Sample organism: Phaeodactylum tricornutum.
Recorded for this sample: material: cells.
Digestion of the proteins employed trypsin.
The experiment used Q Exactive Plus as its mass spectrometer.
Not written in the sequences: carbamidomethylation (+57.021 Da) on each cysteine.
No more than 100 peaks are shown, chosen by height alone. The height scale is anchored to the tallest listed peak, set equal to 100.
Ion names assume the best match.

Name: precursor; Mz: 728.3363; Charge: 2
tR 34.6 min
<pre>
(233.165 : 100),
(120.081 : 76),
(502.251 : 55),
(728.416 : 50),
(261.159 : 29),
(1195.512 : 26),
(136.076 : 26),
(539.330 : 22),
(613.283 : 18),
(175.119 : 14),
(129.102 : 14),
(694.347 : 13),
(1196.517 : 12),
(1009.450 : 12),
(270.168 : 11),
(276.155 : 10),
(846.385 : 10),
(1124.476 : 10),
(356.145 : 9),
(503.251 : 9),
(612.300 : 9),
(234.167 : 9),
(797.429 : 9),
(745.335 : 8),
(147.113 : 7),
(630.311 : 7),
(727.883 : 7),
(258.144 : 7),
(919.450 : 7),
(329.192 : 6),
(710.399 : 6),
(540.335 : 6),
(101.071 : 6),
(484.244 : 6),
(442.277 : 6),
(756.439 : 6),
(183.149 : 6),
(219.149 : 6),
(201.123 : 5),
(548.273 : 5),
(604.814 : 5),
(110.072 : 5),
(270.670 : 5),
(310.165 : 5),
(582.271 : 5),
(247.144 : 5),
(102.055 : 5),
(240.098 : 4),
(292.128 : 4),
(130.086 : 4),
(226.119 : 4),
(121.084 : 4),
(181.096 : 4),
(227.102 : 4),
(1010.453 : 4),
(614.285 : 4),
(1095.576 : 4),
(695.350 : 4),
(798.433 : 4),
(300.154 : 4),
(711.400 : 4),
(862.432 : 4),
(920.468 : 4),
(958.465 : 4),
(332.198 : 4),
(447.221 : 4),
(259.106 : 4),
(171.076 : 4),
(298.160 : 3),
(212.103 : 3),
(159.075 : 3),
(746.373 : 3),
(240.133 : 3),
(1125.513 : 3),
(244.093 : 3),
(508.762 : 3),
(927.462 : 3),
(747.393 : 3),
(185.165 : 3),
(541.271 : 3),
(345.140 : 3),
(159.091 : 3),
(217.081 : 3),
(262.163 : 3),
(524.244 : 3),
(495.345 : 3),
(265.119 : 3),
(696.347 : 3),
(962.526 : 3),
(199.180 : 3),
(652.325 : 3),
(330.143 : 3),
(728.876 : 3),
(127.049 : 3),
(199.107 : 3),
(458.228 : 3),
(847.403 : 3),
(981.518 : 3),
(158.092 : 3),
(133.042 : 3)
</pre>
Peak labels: {"233.17": "a(2)", "120.08": "imm. F", "502.25": "y(4)", "261.16": "b(2)", "1195.51": "y(10)", "136.08": "imm. Y", "613.28": "y(5)-NH3", "129.10": "y(1)-H2O", "1196.52": "y(10) M+1", "1009.45": "y(8)", "276.16": "y(2)", "846.39": "y(7)", "1124.48": "y(9)", "356.15": "int. PEE", "503.25": "y(4) M+1", "612.30": "y(5)-H2O", "234.17": "a(2) M+1", "745.34": "y(6)", "147.11": "y(1)", "630.31": "y(5)", "258.14": "y(2)-H2O", "101.07": "imm. Q", "484.24": "y(4)-H2O", "102.06": "imm. E", "130.09": "y(1)-NH3", "226.12": "int. QP", "121.08": "imm. F M+1", "227.10": "int. PE", "1010.45": "y(8) M+1", "614.29": "y(5)-NH3 M+1", "300.15": "int. IAD", "332.20": "b(3)", "447.22": "b(4)", "244.09": "int. DQ", "345.14": "int. TDQ", "217.08": "int. TD", "262.16": "b(2) M+1", "265.12": "int. YT", "199.11": "int. PE-CO"}
Candidates, best first:
  FIADYTDQPEEK | firm
Modified residues: none
Precursor error: +1.0 ppm
Matched intensity: 61%
Source protein: ATP-dependent Clp protease proteolytic subunit (PHATRDRAFT_44382, B7FTX1)
Position in protein: 206-217
Taxon: Phaeodactylum tricornutum
Precursor neutral mass: 1454.658 Da